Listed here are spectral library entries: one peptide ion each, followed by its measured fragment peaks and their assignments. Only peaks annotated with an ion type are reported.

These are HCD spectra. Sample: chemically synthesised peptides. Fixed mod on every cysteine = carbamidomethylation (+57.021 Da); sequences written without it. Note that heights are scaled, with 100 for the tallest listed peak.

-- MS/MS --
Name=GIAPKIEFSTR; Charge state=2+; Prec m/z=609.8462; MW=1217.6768
M/Z,int,Ion
120.081,9,imm. F
143.118,23,a2
171.113,41,b2
175.119,13,y1
226.155,34,int. PK
242.149,11,b3
297.192,5,int. APK
339.238,6,int. PKI
440.748,19,y7 2+
489.275,100,y8 2+
510.268,17,y4
524.793,42,y9 2+
639.308,37,y5
752.394,61,y6
880.492,22,y7
977.540,60,y8
1048.572,12,y9
Conf.: 0.99

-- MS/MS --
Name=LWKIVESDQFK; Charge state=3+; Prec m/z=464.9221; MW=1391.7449
M/Z,int,Ion
120.081,4,imm. F
129.102,25,y1-H2O
130.086,3,y1-NH3
147.113,5,y1
159.092,11,imm. W
242.187,2,int. KI
272.175,15,a2
294.181,10,y2
300.170,12,b2
312.653,4,y5 2+
315.181,20,int. WK
320.714,3,b5 2+
331.124,3,int. SDQ
385.234,3,b6 2+
404.229,2,y3-H2O
405.212,6,y3-NH3
410.255,2,b3-H2O
422.239,10,y3
428.266,18,b3
458.920,10,precursor-H2O 3+
470.296,3,int. KIVE
520.237,2,y4-NH3
527.335,6,int. WKIV
537.268,9,y4
538.288,5,y9-H2O 2+
538.788,7,y9-NH3 2+
541.349,9,b4
547.298,61,y9 2+
624.298,47,y5
631.330,9,y10-H2O 2+
631.827,11,y10-NH3 2+
640.336,100,y10 2+
735.330,7,y6-H2O
753.341,38,y6
834.404,2,y7-H2O
852.409,40,y7
947.477,6,y8-H2O
965.493,57,y8
1093.586,4,y9
Conf.: 0.99